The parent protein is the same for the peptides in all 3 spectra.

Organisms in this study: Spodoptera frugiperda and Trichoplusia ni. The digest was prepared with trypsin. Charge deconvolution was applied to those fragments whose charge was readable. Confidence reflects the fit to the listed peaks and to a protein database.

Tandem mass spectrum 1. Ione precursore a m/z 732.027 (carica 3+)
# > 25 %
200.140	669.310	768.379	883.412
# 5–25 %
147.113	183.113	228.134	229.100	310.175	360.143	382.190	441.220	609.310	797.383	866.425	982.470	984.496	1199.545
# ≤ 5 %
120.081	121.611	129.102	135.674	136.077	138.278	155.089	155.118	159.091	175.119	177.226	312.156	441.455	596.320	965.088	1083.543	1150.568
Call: NLPFHITSNSTVDVPMMYK (near certain)
Annotated peaks: 669.310: y5, 200.140: a2, 883.412: y7, 768.379: y6, 982.470: y8, 360.143: internal PMM, 228.134: b2, 382.190: internal PFH, 441.220: y3, 229.100: internal PM, 147.113: y1, 609.310: b5, 310.175: y2, 596.320: internal PFHIT, 312.156: internal DVP, 136.077: imm. Y, 129.102: y1-H2O, 120.081: imm. F

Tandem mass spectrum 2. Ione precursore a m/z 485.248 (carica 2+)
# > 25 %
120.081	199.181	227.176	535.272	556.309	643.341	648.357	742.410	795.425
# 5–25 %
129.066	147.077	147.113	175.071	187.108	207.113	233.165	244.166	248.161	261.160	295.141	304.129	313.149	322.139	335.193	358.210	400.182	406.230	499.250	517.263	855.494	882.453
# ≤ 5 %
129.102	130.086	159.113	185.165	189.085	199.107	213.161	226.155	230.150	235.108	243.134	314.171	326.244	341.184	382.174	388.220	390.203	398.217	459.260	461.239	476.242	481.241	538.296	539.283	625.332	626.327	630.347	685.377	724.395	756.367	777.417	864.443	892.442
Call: SSFLEASTK (near certain)
Annotated peaks: 648.357: y6, 535.272: y5, 795.425: y7, 120.081: imm. F, 147.077: a2, 406.230: y4, 304.129: b3-H2O, 233.165: internal FL-CO, 175.071: b2, 335.193: y3, 517.263: y5-H2O, 207.113: internal SF-CO, 248.161: y2, 882.453: y8, 261.160: internal FL, 147.113: y1, 322.139: b3, 129.102: y1-H2O, 243.134: internal LE, 398.217: y7 2+, 235.108: internal SF, 777.417: y7-H2O, 390.203: internal FLE, 864.443: y8-H2O, 630.347: y6-H2O, 388.220: y4-H2O, 130.086: y1-NH3, 461.239: internal FLEA, 476.242: precursor-H2O 2+, 314.171: internal LEA, 230.150: y2-H2O, 189.085: internal ST

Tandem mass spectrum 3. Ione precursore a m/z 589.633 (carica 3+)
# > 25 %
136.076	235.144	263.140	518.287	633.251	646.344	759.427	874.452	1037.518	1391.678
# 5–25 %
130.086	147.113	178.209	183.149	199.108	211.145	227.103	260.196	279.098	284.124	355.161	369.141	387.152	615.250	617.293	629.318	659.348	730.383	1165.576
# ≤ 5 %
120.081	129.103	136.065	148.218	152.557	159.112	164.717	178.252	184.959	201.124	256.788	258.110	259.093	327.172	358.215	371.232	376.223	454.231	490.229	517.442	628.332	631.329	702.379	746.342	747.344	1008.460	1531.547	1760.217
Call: VYLPEGAYDLQEEIK (near certain)
Annotated peaks: 136.076: imm. Y, 874.452: y7, 263.140: b2, 235.144: a2, 633.251: internal PEGAYD, 646.344: y5, 759.427: y6, 1391.678: y12, 1037.518: y8, 518.287: y4, 284.124: internal PEG, 629.318: y5-NH3, 730.383: b7, 355.161: internal PEGA, 147.113: y1, 227.103: internal PE, 260.196: y2, 1165.576: y10, 279.098: internal YD, 199.108: internal PE-CO, 387.152: internal QEE, 659.348: b6, 183.149: internal LP-CO, 369.141: internal QEE-H2O, 130.086: y1-NH3, 211.145: internal LP, 371.232: y3-H2O, 1008.460: b9, 358.215: b3-H2O, 702.379: a7, 259.093: internal EE, 376.223: b3, 129.103: y1-H2O, 258.110: internal QE, 628.332: y5-H2O

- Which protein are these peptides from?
  Antichymotrypsin-2-like isoform X1 (LOC113492637, A0A7E5VCJ0, Trichoplusia ni).

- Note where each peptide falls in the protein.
  SSFLEASTK (108-116), VYLPEGAYDLQEEIK (131-145), NLPFHITSNSTVDVPMMYK (221-239).

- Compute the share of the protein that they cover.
  43 of 422 residues covered (10%).